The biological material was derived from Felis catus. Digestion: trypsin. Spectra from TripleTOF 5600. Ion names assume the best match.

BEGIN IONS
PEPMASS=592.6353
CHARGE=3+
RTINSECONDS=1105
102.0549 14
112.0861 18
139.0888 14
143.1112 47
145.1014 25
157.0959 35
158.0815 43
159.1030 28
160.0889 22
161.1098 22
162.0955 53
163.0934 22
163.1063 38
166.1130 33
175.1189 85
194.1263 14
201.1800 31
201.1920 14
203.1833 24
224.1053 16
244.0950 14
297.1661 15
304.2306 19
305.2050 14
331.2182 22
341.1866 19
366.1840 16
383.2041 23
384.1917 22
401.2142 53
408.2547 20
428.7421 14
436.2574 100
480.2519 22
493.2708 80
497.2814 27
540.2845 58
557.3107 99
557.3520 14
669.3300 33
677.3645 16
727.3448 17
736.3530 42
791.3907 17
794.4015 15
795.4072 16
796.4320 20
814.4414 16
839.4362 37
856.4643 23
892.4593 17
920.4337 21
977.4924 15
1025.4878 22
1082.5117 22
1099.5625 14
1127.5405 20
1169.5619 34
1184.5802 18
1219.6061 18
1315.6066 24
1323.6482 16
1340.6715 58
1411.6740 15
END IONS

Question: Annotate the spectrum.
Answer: 175.1189 y1, 331.2182 y2, 166.1130 y2 2+, 557.3107 y4, 856.4643 y7, 428.7421 y7 2+, 1099.5625 y10, 1340.6715 y13, 436.2574 b1, 493.2708 b2, 677.3645 b4, 791.3907 b6, 920.4337 b7, 1219.6061 b10, 540.2845 y4-NH3, 669.3300 y5-NH3, 839.4362 y7-NH3, 1025.4878 y9-NH3, 1082.5117 y10-NH3, 1169.5619 y11-NH3, 1323.6482 y13-NH3, 408.2547 a1, 244.0950 internal GGE, 383.2041 internal PER, 102.0549 Imm-E, 112.0861 Imm-R-NH3

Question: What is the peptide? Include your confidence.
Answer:
* [iTRAQ8plex]-MGPSGGEGLEPERR [almost certain, 99%]